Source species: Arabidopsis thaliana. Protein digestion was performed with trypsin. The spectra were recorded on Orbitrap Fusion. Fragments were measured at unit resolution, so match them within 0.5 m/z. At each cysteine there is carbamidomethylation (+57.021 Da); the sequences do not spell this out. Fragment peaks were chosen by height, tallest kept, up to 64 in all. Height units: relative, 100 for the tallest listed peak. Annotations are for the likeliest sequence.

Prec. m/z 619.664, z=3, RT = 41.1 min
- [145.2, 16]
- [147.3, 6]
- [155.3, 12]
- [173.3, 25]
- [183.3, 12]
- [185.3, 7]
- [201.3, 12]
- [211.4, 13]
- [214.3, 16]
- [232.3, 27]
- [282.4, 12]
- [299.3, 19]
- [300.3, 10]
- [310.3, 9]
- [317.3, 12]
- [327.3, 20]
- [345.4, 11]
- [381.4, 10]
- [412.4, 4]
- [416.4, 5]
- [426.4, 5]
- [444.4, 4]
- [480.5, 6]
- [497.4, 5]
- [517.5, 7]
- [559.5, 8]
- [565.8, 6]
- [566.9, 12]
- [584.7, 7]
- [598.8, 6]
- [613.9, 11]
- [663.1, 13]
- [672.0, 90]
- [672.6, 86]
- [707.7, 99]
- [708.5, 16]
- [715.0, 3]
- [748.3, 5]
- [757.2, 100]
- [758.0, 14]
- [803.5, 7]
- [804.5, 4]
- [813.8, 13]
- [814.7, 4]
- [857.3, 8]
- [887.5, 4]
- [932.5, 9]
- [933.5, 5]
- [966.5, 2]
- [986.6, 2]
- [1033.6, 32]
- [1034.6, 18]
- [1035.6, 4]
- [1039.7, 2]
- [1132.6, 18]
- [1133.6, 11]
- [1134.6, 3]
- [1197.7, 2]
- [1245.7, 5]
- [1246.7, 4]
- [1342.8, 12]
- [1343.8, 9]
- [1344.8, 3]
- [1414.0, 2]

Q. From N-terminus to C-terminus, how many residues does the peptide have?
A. 17 residues in total.

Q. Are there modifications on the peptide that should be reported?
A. Modifications to report: none.

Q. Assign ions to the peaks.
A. 147.3 is y1, 412.4 is y3, 559.5 is y4, 803.5 is y6, 932.5 is y7, 1033.6 is y8, 517.5 is y8^2, 1132.6 is y9, 566.9 is y9^2, 1245.7 is y10, 1342.8 is y11, 672.0 is y11^2, 1414.0 is y12, 707.7 is y12^2, 757.2 is y13^2, 813.8 is y14^2, 857.3 is y15^2, 145.2 is b2, 232.3 is b3, 173.3 is b4^2, 444.4 is b5, 663.1 is y11-18^2, 327.3 is b4-18, 426.4 is b5-18, 497.4 is b6-18, 317.3 is a4, 345.4 is b4 or y8^3, 613.9 is precursor-18^3, 933.5 is y7 13C, 1034.6 is y8 13C, 1133.6 is y9 13C, 1246.7 is y10 13C, 1343.8 is y11 13C

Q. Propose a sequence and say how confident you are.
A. SGSIVAPLVTEEDFHKK
Match confidence: 99%
Next best: -